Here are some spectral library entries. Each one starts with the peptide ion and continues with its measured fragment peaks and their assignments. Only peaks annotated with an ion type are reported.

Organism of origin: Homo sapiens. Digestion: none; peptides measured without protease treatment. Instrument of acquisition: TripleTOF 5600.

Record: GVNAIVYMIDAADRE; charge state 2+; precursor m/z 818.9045
271.139 [564] b3;
304.166 [369] y2;
342.179 [580] b4;
419.189 [171] y3;
438.230 [203] b5-NH3;
554.323 [264] b6;
561.261 [536] y5;
676.297 [159] y6;
732.353 [149] y13-NH3++;
772.352 [151] y7-NH3;
789.377 [252] y7;
920.416 [404] y8;
1083.479 [931] y9;
1164.563 [160] y10-H2O;
1182.548 [1000] y10;
1295.646 [181] y11
How sure: confident, 99%